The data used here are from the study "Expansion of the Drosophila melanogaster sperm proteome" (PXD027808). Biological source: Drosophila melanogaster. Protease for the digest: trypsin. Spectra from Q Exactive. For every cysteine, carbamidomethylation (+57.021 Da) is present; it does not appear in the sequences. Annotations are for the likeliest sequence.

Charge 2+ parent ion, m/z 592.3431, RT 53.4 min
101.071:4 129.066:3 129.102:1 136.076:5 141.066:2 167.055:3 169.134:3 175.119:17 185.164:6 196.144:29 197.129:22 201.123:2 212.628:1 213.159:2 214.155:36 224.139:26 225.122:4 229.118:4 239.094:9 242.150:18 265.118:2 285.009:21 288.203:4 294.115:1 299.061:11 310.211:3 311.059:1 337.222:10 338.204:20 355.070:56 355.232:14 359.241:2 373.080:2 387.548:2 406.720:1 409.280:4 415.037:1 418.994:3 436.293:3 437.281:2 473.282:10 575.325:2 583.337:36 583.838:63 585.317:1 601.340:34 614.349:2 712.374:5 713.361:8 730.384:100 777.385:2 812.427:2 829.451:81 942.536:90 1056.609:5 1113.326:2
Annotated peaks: 175.12 [y1 +R], 288.20 [y2 +I], 359.24 [y3 +A], 473.28 [y4 +N], 601.34 [y5 +Q], 730.38 [y6 +E], 829.45 [y7 +V], 942.54 [y8 +L], 242.15 [b2 +QL], 355.23 [b3 +L], 712.37 [y6-H2O], 713.36 [y6-NH3], 812.43 [y7-NH3], 406.72 [y7-NH3(2+)], 224.14 [b2-H2O], 225.12 [b2-NH3], 337.22 [b3-H2O], 338.20 [b3-NH3], 436.29 [b4-H2O], 101.07 [a1], 214.16 [a2], 185.16 [internal LV-CO], 201.12 [internal VE-CO], 213.16 [internal LV], 229.12 [internal VE]
Suggested sequence: QLLVEQNAIR
Match confidence: very strong
Modified residues: none | Theoretical neutral mass: 1182.6721 Da | Intensity explained: 63% | Organism: Drosophila melanogaster | Measured neutral mass: 1182.672 Da | Order taken from the database: Q1-L2